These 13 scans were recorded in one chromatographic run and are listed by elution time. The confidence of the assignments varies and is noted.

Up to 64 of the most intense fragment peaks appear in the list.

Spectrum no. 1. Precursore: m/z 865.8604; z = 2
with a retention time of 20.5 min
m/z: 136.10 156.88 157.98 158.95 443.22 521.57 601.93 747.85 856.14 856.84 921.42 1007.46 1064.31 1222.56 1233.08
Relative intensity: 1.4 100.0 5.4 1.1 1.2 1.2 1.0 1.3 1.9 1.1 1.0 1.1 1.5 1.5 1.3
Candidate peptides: {"TDYESAGDN[Deamidated]ATYHGTK": 0.25}
Annotated peaks: 136.10 (immonium Y)

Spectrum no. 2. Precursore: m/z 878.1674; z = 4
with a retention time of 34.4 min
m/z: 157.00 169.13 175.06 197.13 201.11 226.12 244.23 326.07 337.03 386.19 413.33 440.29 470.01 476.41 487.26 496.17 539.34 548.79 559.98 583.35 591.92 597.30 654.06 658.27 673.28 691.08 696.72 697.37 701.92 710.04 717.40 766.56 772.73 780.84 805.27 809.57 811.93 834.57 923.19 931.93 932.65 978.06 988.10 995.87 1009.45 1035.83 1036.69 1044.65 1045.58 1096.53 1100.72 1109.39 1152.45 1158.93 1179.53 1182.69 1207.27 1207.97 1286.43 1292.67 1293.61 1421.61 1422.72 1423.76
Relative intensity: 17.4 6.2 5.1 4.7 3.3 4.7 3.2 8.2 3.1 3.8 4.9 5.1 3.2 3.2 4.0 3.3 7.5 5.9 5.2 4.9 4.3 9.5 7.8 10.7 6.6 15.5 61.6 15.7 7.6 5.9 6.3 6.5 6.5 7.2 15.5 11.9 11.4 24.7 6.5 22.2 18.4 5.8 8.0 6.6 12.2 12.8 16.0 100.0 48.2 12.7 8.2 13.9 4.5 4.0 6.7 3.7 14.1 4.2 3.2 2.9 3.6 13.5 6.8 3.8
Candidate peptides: {"TSNHVGNGEISPVEPQGTSGATQQDTAKGDQLER at M+1": 0.90}
Modifications: none
Backbone bonds with an ion: 13 of 33
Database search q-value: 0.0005
Order not shown by the fragments: T1-H4, G6-I10, G17-S19, A21-K28, G29-E33
Annotated peaks: 157.00 (y1-H2O+) | 175.06 (y1+) | 440.29 (b4+) | 539.34 (b5+) | 548.79 (b11++) | 597.30 (b12++) | 696.72 (y20+++) | 717.40 (y6+) | 780.84 (y14++) | 805.27 (y23+++) | 809.57 (y15++) | 931.93 (y18++) | 995.87 (y19++) | 1009.45 (b10+) | 1035.83 (y20-H2O++ or y20-NH3++) | 1044.65 (y20++) | 1096.53 (b11+) | 1109.39 (y21++) | 1207.27 (y23++) | 1292.67 (b13+) | 1421.61 (b14+) | 1422.72 (b14+ isotope)

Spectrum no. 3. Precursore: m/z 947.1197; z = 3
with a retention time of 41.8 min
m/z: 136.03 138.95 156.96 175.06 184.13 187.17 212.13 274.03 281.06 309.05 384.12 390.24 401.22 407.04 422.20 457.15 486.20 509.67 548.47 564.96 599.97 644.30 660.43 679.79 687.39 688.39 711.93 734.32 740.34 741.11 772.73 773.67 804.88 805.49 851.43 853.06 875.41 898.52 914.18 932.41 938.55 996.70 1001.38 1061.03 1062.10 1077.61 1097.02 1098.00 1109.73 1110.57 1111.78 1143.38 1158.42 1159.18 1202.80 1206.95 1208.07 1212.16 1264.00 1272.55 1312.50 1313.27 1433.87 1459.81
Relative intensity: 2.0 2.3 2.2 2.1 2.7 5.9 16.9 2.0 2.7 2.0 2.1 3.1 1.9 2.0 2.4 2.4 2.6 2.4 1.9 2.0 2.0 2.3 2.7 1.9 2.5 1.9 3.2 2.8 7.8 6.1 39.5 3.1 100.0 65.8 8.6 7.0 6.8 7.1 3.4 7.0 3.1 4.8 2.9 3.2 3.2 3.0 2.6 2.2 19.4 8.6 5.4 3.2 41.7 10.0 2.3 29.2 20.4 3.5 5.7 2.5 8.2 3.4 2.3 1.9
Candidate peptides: {"TLPNPPPEEASTGTQSTYSTMGTASRR at M+2": 0.85}
Modifications: none
Backbone bonds with an ion: 8 of 26
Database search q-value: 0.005
Order not shown by the fragments: T1-L2, P3-N4, E9-S11, T12-R26
Annotated peaks: 136.03 (immonium Y) | 175.06 (y1+) | 187.17 (a2+) | 772.73 (y22+++) | 804.88 (b16++ or y23+++) | 853.06 (y16++) | 996.70 (y19++) | 1061.03 (y20++) | 1109.73 (y21++) | 1158.42 (y22++) | 1206.95 (y23++) | 1312.50 (y25++)

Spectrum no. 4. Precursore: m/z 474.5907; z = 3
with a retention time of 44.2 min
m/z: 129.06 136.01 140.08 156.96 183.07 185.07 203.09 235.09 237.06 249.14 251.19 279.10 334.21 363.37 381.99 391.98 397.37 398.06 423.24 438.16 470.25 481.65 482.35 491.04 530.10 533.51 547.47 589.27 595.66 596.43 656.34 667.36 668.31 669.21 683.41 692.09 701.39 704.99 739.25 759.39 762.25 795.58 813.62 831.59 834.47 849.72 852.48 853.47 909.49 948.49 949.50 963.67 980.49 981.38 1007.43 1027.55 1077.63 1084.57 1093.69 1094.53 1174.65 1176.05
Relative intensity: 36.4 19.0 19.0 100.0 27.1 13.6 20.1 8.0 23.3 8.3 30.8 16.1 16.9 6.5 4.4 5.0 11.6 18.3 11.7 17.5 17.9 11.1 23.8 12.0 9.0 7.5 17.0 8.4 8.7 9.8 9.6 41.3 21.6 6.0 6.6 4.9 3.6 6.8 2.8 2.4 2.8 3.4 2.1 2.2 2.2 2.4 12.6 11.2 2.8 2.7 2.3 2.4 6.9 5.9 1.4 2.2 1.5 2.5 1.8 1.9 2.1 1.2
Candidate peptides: {"ETPLQGKPFFTR at M+1": 0.99}
Modifications: none
Backbone bonds with an ion: 6 of 11
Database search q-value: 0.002
Order not shown by the fragments: E1-T2, L4-Q5, P8-F9, F10-R12
Annotated peaks: 156.96 (y1-H2O+) | 203.09 (a2+) | 334.21 (y5++) | 423.24 (y3+) | 491.04 (y8++ or b9-H2O++) | 547.47 (y9++) | 595.66 (y10++) | 667.36 (y5+) | 668.31 (y5+ isotope) | 795.58 (y6+) | 852.48 (y7+) | 1093.69 (y9+)

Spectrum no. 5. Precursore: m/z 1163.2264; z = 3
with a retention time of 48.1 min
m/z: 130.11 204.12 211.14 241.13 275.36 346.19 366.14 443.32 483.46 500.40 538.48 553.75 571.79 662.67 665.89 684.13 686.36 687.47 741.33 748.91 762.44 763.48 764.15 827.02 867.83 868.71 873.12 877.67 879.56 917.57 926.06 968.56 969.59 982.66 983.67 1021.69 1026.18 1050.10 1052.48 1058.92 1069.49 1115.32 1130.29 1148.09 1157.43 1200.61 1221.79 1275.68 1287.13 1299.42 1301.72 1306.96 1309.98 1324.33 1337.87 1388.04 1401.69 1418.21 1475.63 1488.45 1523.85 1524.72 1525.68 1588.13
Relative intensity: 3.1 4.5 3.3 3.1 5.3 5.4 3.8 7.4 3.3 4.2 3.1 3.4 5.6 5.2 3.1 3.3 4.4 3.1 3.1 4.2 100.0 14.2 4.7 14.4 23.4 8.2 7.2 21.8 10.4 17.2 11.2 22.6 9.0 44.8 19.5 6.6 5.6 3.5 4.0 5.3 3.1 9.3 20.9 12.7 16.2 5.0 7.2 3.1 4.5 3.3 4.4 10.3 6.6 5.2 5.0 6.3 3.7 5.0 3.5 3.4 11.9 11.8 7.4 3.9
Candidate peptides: {"AGPAWMVTRTEGHEETPLPPAQ[Deamidated]SQTQEGGPAAGK": 0.50, "AGPAWMVTRTEGHEETPLPPAQSQTQEGGPAAGK at M+1": 0.30, "AGPAWMVTRTEGHEETPLPPAQSQ[Deamidated]TQEGGPAAGK": 0.10}
Annotated peaks (best match): 130.11 (y1-NH3+) | 204.12 (y2+) | 275.36 (y3+) | 346.19 (y4+) | 443.32 (y5+) | 500.40 (y6+) | 665.89 (y14++) | 686.36 (y8+) | 762.44 (b14++) | 827.02 (b15++) | 867.83 (y18++) | 877.67 (b16++) | 926.06 (b17++ or y27+++) | 982.66 (b18++) | 1115.32 (b21++) | 1130.29 (y12+) | 1157.43 (parent-H2O+++) | 1200.61 (b11+) | 1287.13 (b24++) | 1388.04 (y27++) | 1401.69 (b26++)

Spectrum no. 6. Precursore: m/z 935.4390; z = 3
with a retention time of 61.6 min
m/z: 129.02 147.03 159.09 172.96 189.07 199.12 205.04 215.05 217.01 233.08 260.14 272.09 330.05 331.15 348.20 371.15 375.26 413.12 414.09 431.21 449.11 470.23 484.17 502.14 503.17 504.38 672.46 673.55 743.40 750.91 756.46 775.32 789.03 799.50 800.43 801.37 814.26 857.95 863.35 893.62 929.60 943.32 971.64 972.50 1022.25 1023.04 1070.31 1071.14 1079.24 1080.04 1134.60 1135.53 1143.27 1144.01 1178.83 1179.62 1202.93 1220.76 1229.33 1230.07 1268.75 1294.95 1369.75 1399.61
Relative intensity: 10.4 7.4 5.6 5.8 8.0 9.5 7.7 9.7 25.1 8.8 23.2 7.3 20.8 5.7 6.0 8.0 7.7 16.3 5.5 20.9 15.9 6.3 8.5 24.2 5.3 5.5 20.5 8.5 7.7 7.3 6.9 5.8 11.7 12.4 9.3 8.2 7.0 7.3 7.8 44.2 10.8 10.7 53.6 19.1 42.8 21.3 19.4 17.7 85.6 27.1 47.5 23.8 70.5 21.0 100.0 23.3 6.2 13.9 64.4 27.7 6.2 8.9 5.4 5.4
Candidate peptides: {"DTMTAQNTGVSTLYRN[Deamidated]SYGAPAEDIK": 0.90}
Modifications: deamidation on N16
Backbone bonds with an ion: 16 of 25
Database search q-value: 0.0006
Order not shown by the fragments: D1-T2, S11-T12, L13-G19, P21-A22
Annotated peaks: 129.02 (y1-H2O+) | 147.03 (y1+) | 189.07 (a2+) | 199.12 (b2-H2O+) | 217.01 (b2+) | 260.14 (y2+) | 330.05 (b3-H2O+) | 348.20 (b3+) | 375.26 (y3+) | 431.21 (b4-H2O+) | 449.11 (b4+) | 502.14 (b5-H2O+) | 503.17 (b5-H2O+ isotope) | 504.38 (y4+) | 672.46 (y6+) | 673.55 (y6+ isotope) | 743.40 (y7+) | 799.50 (y14++) | 863.35 (b8+) | 893.62 (y16++) | 929.60 (parent-H2O+++) | 943.32 (y17++) | 971.64 (y18++) | 1022.25 (y19++) | 1079.24 (y20++) | 1143.27 (y21++) | 1178.83 (y22++) | 1229.33 (y23++) | 1294.95 (y24++)

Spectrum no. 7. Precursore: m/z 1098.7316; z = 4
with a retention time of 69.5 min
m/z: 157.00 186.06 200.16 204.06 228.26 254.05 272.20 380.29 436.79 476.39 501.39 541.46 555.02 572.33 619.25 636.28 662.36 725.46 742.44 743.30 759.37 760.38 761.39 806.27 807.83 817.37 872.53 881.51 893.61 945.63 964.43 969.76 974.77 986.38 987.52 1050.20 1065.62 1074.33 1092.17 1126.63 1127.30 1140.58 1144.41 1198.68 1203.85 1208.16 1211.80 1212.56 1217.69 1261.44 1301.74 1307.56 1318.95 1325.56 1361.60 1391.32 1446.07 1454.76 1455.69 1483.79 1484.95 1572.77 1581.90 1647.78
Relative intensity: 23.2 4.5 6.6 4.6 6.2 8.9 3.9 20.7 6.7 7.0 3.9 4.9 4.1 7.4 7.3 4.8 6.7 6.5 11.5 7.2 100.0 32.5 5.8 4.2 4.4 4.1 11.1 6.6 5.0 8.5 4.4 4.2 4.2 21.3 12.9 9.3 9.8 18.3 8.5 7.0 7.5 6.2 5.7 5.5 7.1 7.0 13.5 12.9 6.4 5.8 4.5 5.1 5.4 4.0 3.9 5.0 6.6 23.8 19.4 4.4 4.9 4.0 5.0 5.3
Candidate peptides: {"RGEKDETEYEYSGSEEEEEENDSGEPSSILNLPGESTLR at M+1": 0.80}
Annotated peaks: 157.00 (y1-H2O+) | 380.29 (y7++) | 436.79 (y8++) | 476.39 (y4+) | 619.25 (b10++) | 662.36 (y6+) | 742.44 (y14++ or y7-NH3+) | 759.37 (y7+) | 760.38 (y7+ isotope) | 872.53 (y8+) | 945.63 (b16++ or b8+) | 986.38 (y9+) | 987.52 (y9+ isotope) | 1065.62 (b18-H2O++) | 1074.33 (b18++) | 1211.80 (b32+++) | 1361.60 (b23++) | 1454.76 (b25++) | 1483.79 (y14+) | 1484.95 (y14+ isotope)

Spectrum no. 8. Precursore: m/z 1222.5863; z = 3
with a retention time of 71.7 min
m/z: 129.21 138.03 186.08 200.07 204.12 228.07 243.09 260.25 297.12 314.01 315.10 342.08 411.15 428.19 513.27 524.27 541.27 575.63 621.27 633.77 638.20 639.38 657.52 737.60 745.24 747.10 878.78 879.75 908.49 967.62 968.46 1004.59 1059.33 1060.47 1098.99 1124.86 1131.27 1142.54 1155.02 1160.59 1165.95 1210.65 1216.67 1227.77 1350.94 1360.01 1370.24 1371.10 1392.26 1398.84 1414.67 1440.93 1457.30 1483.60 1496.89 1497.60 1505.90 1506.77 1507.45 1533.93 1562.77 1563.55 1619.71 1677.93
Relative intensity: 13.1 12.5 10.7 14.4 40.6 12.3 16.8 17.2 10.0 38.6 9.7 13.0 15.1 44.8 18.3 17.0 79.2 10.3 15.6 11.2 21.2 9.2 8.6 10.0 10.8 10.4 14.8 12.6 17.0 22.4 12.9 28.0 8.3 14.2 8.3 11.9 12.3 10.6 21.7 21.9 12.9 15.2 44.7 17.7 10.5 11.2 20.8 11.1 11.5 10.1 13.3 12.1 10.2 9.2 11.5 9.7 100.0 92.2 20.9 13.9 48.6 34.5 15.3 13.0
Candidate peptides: {"NAQNINPSSSQNSQNFATYKEGYNVYGIESVKI at M+1": 0.65, "NAQNIN[Deamidated]PSSSQNSQNFATYKEGYNVYGIESVKI": 0.20}
Annotated peaks (best match): 186.08 (b2+) | 260.25 (y2+) | 297.12 (b3-NH3+) | 314.01 (b3+) | 411.15 (b4-NH3+) | 428.19 (b4+) | 513.27 (a5+) | 524.27 (b5-NH3+) | 541.27 (b5+) | 638.20 (b6-NH3+) | 639.38 (b6-NH3+ isotope) | 908.49 (y8+) | 967.62 (y17++) | 1160.59 (y31+++) | 1370.24 (y24++ or b25-H2O++) | 1457.30 (y26++) | 1496.89 (y27-H2O++) | 1505.90 (y27++) | 1562.77 (y28++) | 1619.71 (y29++)

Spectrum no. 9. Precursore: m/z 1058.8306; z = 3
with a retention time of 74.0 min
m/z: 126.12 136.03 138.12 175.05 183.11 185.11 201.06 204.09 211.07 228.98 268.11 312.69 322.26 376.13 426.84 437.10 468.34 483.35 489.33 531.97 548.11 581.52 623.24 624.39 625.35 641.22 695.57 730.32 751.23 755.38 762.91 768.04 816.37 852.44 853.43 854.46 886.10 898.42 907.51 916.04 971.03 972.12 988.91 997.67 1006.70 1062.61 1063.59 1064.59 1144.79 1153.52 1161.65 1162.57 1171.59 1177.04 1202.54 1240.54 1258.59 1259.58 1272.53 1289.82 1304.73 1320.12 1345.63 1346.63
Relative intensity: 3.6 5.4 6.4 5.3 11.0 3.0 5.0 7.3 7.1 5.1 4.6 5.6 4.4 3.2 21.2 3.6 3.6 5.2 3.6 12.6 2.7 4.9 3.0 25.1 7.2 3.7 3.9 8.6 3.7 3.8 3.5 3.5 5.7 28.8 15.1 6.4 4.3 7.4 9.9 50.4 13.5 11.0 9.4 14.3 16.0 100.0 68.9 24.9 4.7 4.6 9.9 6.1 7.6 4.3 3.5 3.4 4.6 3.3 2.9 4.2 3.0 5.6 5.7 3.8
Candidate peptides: {"QRGSWDSQQDGSGYESDGAVPLPMPGPVVR at M+2": 0.90}
Modifications: none
Backbone bonds with an ion: 11 of 29
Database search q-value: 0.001
Order not shown by the fragments: Q1-D6, S7-G11, S12-D17, P25-V29
Annotated peaks: 136.03 (immonium Y) | 175.05 (y1+) | 268.11 (b2-NH3+) | 312.69 (y6++) | 426.84 (y8++) | 483.35 (y9++) | 531.97 (y10++) | 581.52 (y11++) | 623.24 (b11++) | 624.39 (y6+) | 625.35 (y6+ isotope) | 730.32 (b6+) | 755.38 (y7+) | 852.44 (y8+) | 853.43 (y8+ isotope) | 971.03 (b18++) | 997.67 (b19-H2O++) | 1006.70 (b19++) | 1062.61 (y10+) | 1063.59 (y10+ isotope) | 1161.65 (y11+) | 1162.57 (y11+ isotope) | 1289.82 (y13+)

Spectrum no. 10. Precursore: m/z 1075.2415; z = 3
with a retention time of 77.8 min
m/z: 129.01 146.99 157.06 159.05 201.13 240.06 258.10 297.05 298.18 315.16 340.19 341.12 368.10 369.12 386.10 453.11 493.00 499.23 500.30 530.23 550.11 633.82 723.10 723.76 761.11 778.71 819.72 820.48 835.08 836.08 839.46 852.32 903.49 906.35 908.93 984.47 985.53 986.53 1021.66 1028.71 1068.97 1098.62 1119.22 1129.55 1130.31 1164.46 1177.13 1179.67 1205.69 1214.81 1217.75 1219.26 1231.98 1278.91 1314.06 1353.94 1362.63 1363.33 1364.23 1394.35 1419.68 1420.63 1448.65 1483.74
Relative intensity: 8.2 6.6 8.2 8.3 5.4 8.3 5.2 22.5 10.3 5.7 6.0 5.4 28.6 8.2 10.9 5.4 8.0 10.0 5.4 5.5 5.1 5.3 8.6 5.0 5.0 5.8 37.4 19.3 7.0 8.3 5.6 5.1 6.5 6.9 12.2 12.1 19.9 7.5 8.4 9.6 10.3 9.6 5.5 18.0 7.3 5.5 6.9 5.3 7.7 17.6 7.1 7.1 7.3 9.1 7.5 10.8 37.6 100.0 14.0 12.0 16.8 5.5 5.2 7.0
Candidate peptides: {"EQGALPAQAVSLSGSQESSPTVLPTQELLRK at M+2": 0.70, "EQGALPAQAVSLSGSQESSPTVLPTQ[Deamidated]ELLRK at M+1": 0.10, "EQGALPAQAVSLSGSQ[Deamidated]ESSPTVLPTQELLRK at M+1": 0.05}
Annotated peaks (best match): 129.01 (y1-H2O+) | 146.99 (y1+) | 240.06 (b2-H2O+) | 258.10 (b2+) | 297.05 (b3-H2O+) | 315.16 (b3+) | 368.10 (b4-H2O+) | 369.12 (b4-H2O+ isotope) | 386.10 (b4+) | 493.00 (y8++) | 499.23 (b5+) | 984.47 (y8+) | 985.53 (y18++) | 1129.55 (y21++) | 1179.67 (y10-NH3+) | 1362.63 (y26++)

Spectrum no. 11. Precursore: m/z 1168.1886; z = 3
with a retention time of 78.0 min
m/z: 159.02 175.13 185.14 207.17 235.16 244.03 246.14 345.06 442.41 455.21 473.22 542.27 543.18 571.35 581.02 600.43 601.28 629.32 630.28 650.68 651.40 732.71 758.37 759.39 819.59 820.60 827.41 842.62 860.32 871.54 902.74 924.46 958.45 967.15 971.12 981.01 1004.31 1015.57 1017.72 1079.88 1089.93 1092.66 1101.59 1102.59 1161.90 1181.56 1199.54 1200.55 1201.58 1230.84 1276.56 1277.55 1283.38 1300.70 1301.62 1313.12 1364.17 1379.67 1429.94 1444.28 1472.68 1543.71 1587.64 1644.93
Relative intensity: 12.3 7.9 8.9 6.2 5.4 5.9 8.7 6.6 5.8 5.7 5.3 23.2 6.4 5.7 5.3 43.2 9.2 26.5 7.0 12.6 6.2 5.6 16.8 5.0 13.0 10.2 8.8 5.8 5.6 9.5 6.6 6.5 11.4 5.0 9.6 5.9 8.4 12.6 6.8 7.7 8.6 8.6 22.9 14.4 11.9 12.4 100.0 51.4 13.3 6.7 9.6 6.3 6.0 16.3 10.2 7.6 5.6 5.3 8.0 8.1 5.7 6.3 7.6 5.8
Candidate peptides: {"SFADENNVFHDPVDGWQNETPSGSLESPAQAR at M+1": 0.90}
Modifications: none
Backbone bonds with an ion: 16 of 31
Order not shown by the fragments: S1-F2, A3-V8, F9-D11, P12-V13, G15-Q17, N18-E19, G23-S24, P28-Q30
Annotated peaks: 159.02 (immonium W) | 175.13 (y1+) | 207.17 (a2+) | 235.16 (b2+) | 246.14 (y2+) | 542.27 (y5+) | 543.18 (y5+ isotope) | 600.43 (y12++) | 629.32 (y6+) | 630.28 (y6+ isotope) | 758.37 (y7+) | 759.39 (y7+ isotope) | 860.32 (b8-NH3+) | 871.54 (y8+) | 971.12 (b17-H2O++) | 1015.57 (y10+) | 1089.93 (y30+++) | 1092.66 (b19-H2O++) | 1101.59 (b19++) | 1102.59 (y11+) | 1161.90 (parent-H2O+++) | 1181.56 (y12-H2O+) | 1199.54 (y12+) | 1276.56 (b11+) | 1277.55 (b11+ isotope) | 1300.70 (y13+) | 1301.62 (y13+ isotope) | 1313.12 (y24++) | 1472.68 (b13+) | 1543.71 (y15+) | 1587.64 (b14+)

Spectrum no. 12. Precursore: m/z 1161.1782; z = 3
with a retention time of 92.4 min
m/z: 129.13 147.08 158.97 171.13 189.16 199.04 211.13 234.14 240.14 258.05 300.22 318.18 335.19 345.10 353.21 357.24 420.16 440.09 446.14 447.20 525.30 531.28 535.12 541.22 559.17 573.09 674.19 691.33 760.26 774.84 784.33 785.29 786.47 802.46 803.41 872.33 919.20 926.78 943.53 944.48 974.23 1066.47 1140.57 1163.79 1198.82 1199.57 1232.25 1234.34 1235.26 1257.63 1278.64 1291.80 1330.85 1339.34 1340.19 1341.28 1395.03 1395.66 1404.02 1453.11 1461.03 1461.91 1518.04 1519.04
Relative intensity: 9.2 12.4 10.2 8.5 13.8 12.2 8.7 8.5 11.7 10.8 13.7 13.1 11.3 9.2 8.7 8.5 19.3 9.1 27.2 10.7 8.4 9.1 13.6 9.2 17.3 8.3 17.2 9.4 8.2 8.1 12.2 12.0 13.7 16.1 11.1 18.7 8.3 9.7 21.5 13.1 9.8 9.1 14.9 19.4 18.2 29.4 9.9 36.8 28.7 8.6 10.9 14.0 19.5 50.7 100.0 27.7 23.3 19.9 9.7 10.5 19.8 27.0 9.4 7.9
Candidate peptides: {"TSEQLDQPIAACCFNHNGNIFAYASSYDWSK at M+1": 0.98}
Modifications: none
Backbone bonds with an ion: 16 of 30
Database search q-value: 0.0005
Order not shown by the fragments: T1-S2, I9-A10, C13-Y23, S25-Y27
Annotated peaks: 129.13 (y1-H2O+) | 147.08 (y1+) | 158.97 (immonium W) | 171.13 (b2-H2O+) | 189.16 (b2+) | 234.14 (y2+) | 318.18 (b3+) | 420.16 (y3+) | 446.14 (b4+) | 447.20 (b4+ isotope) | 535.12 (y4+) | 541.22 (b5-H2O+) | 559.17 (b5+) | 674.19 (b6+) | 784.33 (b7-H2O+) | 802.46 (b7+ or b15-H2O++) | 872.33 (y7+) | 943.53 (y8+) | 944.48 (y8+ isotope) | 1066.47 (b10-NH3+) | 1163.79 (y20++) | 1199.57 (y21++) | 1257.63 (b12+) | 1291.80 (y23++) | 1340.19 (y24++) | 1404.02 (y25++) | 1461.91 (y26++) | 1518.04 (y27++)

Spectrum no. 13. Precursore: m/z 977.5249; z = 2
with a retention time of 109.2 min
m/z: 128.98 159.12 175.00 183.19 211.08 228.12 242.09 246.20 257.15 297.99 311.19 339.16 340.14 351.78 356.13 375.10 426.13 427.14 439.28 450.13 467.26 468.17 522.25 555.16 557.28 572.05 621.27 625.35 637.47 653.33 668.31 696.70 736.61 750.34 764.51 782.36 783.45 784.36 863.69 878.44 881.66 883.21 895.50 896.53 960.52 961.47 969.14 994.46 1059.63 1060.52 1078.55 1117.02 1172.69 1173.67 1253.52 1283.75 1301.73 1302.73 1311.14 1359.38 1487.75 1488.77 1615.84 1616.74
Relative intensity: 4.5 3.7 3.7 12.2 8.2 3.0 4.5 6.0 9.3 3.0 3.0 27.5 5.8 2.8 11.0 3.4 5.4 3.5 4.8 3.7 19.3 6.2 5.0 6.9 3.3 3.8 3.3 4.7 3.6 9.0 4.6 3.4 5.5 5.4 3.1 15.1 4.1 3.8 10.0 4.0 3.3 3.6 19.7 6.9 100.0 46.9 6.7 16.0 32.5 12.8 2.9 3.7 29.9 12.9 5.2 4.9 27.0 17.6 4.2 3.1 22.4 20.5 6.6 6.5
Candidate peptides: {"PLQQWELVPIEVFEAR": 0.99}
Modifications: none
Backbone bonds with an ion: 13 of 15
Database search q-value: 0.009
Order not shown by the fragments: P1-L2, P9-I10
Annotated peaks: 159.12 (immonium W) | 175.00 (y1+) | 183.19 (a2+) | 211.08 (b2+) | 228.12 (y2-H2O+) | 246.20 (y2+) | 311.19 (a3+) | 339.16 (b3+) | 375.10 (y3+) | 439.28 (a4+) | 450.13 (b4-NH3+) | 467.26 (b4+) | 468.17 (b4+ isotope) | 522.25 (y4+) | 621.27 (y5+) | 625.35 (a5+) | 653.33 (b5+) | 750.34 (y6+) | 764.51 (b6-H2O+) | 782.36 (b6+) | 783.45 (b6+ isotope) | 863.69 (y14-H2O++ or y7+) | 878.44 (b7-NH3+) | 895.50 (b7+) | 896.53 (b7+ isotope) | 960.52 (y8+) | 961.47 (y8+ isotope) | 994.46 (b8+) | 1059.63 (y9+) | 1060.52 (y9+ isotope) | 1172.69 (y10+) | 1173.67 (y10+ isotope) | 1283.75 (y11-H2O+) | 1301.73 (y11+) | 1302.73 (y11+ isotope) | 1487.75 (y12+) | 1488.77 (y12+ isotope) | 1615.84 (y13+) | 1616.74 (y13+ isotope)

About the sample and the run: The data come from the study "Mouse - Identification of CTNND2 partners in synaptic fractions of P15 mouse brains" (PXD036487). This one is from Mus musculus. Sample conditions: strain: Swiss; material: brain synaptic membrane fraction; time: postnatal day 15. Digestion: trypsin. Mass spectrometer: Orbitrap Fusion. Fragmentation method: HCD. Expect fragment mass errors of up to 0.5 m/z.